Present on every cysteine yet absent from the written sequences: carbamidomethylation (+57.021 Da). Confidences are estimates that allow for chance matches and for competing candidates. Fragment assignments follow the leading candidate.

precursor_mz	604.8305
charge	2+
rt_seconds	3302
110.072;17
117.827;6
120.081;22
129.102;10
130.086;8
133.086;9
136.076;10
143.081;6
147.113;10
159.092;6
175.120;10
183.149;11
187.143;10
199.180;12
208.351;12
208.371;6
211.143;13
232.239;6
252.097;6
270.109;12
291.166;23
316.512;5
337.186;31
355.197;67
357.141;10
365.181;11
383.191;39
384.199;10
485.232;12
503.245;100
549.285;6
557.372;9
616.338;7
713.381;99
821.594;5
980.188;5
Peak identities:
- 503.245: y5
- 713.381: y7
- 355.197: a4
- 383.191: b4
- 291.166: y3
- 211.143: internal IP
- 485.232: y5-H2O
- 270.109: b3
- 183.149: internal IP-CO
- 365.181: b4-H2O
- 129.102: y1-H2O
- 357.141: internal PDGS
- 147.113: y1
- 130.086: y1-NH3
- 252.097: b3-H2O
Shortlist: {"[Gln->pyro-Glu]-QGTLIPLPDGSK": 0.99}
Theoretical neutral mass: 1207.6449 Da
Mass error: +1.3 ppm
Bonds covered: 6 of 11
Observed mass: 1207.646 Da

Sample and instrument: Digestion enzyme: trypsin. MS/MS on Q Exactive, fragmentation by HCD.